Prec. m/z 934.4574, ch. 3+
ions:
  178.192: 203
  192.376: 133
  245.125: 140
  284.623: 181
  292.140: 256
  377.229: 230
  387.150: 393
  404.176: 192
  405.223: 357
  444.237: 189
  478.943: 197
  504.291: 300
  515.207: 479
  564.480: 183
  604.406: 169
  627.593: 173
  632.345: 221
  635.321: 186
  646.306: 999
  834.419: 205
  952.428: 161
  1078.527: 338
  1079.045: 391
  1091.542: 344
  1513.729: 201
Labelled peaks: y6 = 646.306, b3 = 292.140, b4 = 405.223, b5 = 504.291, b6 = 632.345, b8 = 834.419, b11 = 1091.542, b21++ = 1078.527, a4 = 377.229, int. PSSD = 387.150, int. PSSDQ = 515.207
Peptide: GPHLVQSDGTVPFWAHAGNAIPSSDQI - 90%
Mods: none
Chemical formula: C125H185N35O39
Error: -2.3 ppm
Bonds covered: 7 of 26
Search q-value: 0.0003
Neutral mass: 2800.350 Da
Peptide ends: one end was not made by the enzyme

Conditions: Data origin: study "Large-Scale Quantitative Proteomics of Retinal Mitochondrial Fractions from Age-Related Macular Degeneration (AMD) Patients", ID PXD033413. The sample originates from Homo sapiens. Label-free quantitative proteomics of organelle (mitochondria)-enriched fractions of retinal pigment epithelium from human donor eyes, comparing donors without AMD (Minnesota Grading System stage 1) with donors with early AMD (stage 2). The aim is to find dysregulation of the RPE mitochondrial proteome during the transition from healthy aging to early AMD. Recorded for this sample: material: retinal pigment epithelium, organelle-enriched fraction; clinical group: no AMD (Minnesota Grading System stage 1). Cleaved with trypsin. The peptides were measured on Orbitrap Fusion Lumos.